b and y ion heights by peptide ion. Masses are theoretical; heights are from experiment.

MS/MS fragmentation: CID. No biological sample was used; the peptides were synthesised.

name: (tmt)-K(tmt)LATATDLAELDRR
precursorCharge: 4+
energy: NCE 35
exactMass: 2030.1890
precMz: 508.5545
166.114; 309 (y2++) / 175.119; 118 (y1+) / 230.129; 88 (y5+++) / 280.169; 88 (y4++) / 294.218; 15 (b1++) / 329.845; 29 (y8+++) / 331.220; 132 (y2+) / 344.690; 44 (y5++) / 350.760; 29 (b2++) / 380.209; 29 (y6++) /
386.278; 59 (b3++) / 387.207; 15 (y10+++) / 420.890; 15 (y11+++) / 436.802; 529 (b4++) / 444.569; 15 (y12+++) / 446.247; 29 (y3+) / 472.321; 74 (b5++) / 482.263; 29 (y13+++) / 494.265; 206 (y8++) / 522.845; 59 (b6++) /
544.788; 29 (y9++) / 559.331; 44 (y4+) / 580.358; 1000 (b7++) / 587.428; 29 (b1+) / 619.700; 235 (b13+++) / 630.831; 59 (y11++) / 636.900; 309 (b8++) / 666.349; 29 (y12++) / 672.419; 250 (b9++) / 688.374; 29 (y5+) /
700.512; 15 (b2+) / 722.891; 44 (y13++) / 736.940; 250 (b10++) / 771.549; 15 (b3+) / 793.482; 15 (b11++) / 850.995; 926 (b12++)

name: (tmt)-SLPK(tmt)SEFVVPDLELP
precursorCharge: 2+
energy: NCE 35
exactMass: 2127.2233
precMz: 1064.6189
624.374; 40 (b7++) / 673.908; 140 (b8++) / 683.361; 30 (y6+) / 723.442; 440 (b9++) / 771.968; 10 (b10++) / 782.429; 20 (y7+) / 829.482; 400 (b11++) / 884.597; 10 (b4+) / 886.024; 110 (b12++) / 950.545; 1000 (b13++) /
1007.087; 780 (b14++) / 1100.672; 20 (b6+) / 1247.740; 20 (b7+) / 1346.808; 80 (b8+) / 1445.877; 330 (b9+) / 1698.952; 10 (y13+)

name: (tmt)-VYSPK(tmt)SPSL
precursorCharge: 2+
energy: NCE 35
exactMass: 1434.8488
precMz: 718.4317
316.187; 50 (y3+) / 329.239; 480 (b1+) / 403.219; 30 (y4+) / 429.268; 30 (y6++) / 472.784; 20 (y7++) / 492.302; 460 (b2+) / 517.326; 380 (b5++) / 554.316; 30 (y8++) / 560.842; 1000 (b6++) / 579.334; 490 (b3+) /
609.368; 40 (b7++) / 652.884; 520 (b8++) / 676.387; 20 (b4+) / 760.477; 60 (y5+) / 857.529; 780 (y6+) / 944.561; 610 (y7+) / 1033.645; 50 (b5+) / 1107.625; 1000 (y8+) / 1120.677; 90 (b6+)

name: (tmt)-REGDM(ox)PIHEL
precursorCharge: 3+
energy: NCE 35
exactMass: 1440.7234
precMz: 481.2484
261.145; 24 (y2+) / 344.185; 281 (b4++) / 398.203; 49 (y3+) / 417.702; 49 (b5++) / 466.229; 49 (b6++) / 522.771; 195 (b7++) / 591.300; 1000 (b8++) / 608.340; 24 (y5+) / 655.822; 85 (b9++) / 687.362; 24 (b4+) /
755.376; 49 (y6+)

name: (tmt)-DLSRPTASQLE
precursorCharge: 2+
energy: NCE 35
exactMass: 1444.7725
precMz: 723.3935
261.145; 30 (y2+) / 345.197; 210 (b1+) / 450.261; 10 (b6++) / 458.281; 60 (b2+) / 476.235; 30 (y4+) / 485.780; 10 (b7++) / 494.757; 10 (y9++) / 529.296; 80 (b8++) / 545.313; 50 (b3+) / 593.325; 1000 (b9++) /
649.867; 460 (b10++) / 701.414; 340 (b4+) / 745.373; 90 (y7+) / 899.515; 10 (b6+) / 901.474; 30 (y8+) / 970.552; 40 (b7+) / 988.506; 120 (y9+) / 1057.584; 40 (b8+) / 1101.590; 260 (y10+) / 1185.642; 100 (b9+)

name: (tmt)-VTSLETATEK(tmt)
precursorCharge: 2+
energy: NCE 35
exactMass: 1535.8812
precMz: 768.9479
329.239; 430 (b1+) / 376.276; 560 (y1+) / 430.286; 230 (b2+) / 505.318; 250 (y2+) / 517.318; 380 (b3+) / 604.832; 10 (y9++) / 606.366; 520 (y3+) / 630.402; 400 (b4+) / 677.403; 440 (y4+) / 759.445; 850 (b5+) /
778.451; 590 (y5+) / 860.493; 360 (b6+) / 907.493; 620 (y6+) / 931.530; 290 (b7+) / 1020.577; 260 (y7+) / 1032.578; 180 (b8+) / 1107.609; 420 (y8+) / 1161.620; 300 (b9+) / 1208.657; 1000 (y9+)

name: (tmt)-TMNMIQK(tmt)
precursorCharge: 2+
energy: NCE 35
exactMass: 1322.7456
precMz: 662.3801
331.218; 510 (b1+) / 376.276; 860 (y1+) / 462.258; 350 (b2+) / 497.275; 20 (y6++) / 504.334; 1000 (y2+) / 576.301; 750 (b3+) / 617.418; 910 (y3+) / 707.342; 950 (b4+) / 748.459; 550 (y4+) / 820.426; 910 (b5+) /
862.502; 880 (y5+) / 948.484; 640 (b6+) / 993.542; 730 (y6+)

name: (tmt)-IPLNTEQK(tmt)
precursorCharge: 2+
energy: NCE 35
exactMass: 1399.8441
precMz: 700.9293
343.254; 330 (b1+) / 376.276; 60 (y1+) / 504.334; 90 (y2+) / 529.806; 90 (y7++) / 553.391; 10 (b3+) / 633.377; 20 (y3+) / 667.434; 20 (b4+) / 734.425; 40 (y4+) / 768.482; 20 (b5+) / 848.468; 60 (y5+) /
897.524; 50 (b6+) / 1025.583; 30 (b7+) / 1058.604; 1000 (y7+)

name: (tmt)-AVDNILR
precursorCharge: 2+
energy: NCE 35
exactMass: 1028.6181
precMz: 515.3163
175.119; 560 (y1+) / 288.203; 90 (y2+) / 301.207; 470 (b1+) / 315.682; 10 (y5++) / 400.276; 670 (b2+) / 401.287; 120 (y3+) / 629.346; 540 (b4+) / 630.357; 240 (y5+) / 729.425; 250 (y6+) / 742.430; 1000 (b5+) /
855.514; 850 (b6+)

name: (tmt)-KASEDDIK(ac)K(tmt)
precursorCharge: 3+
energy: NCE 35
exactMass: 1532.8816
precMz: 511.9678
273.694; 180 (y2++) / 330.236; 120 (y3++) / 376.276; 560 (y1+) / 380.706; 60 (b5++) / 387.750; 60 (y4++) / 429.302; 90 (b2+) / 438.219; 140 (b6++) / 445.263; 50 (y5++) / 494.761; 1000 (b7++) / 546.381; 870 (y2+) /
553.301; 20 (y7++) / 579.814; 550 (b8++) / 588.819; 10 (y8++) / 645.377; 50 (b4+) / 659.465; 60 (y3+) / 760.404; 50 (b5+) / 774.492; 20 (y4+) / 875.431; 80 (b6+) / 988.515; 60 (b7+)

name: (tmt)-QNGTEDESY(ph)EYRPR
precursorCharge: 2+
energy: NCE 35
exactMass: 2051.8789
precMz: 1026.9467
358.229; 70 (b1+) / 472.272; 60 (b2+) / 529.293; 20 (b3+) / 591.336; 110 (y4+) / 630.341; 50 (b4+) / 647.759; 20 (y9++) / 720.379; 30 (y5+) / 759.383; 210 (b5+) / 762.804; 10 (y11++) / 848.336; 40 (y13++) /
874.410; 1000 (b6+) / 891.365; 90 (b12++) / 939.891; 140 (b13++) / 963.408; 310 (y6+) / 1003.453; 250 (b7+) / 1050.440; 120 (y7+) / 1090.485; 40 (b8+) / 1179.483; 320 (y8+) / 1294.510; 120 (y9+) / 1333.515; 20 (b9+) /
1423.553; 20 (y10+) / 1462.557; 70 (b10+) / 1524.600; 20 (y11+) / 1581.622; 30 (y12+) / 1625.621; 20 (b11+) / 1695.665; 40 (y13+) / 1781.722; 30 (b12+)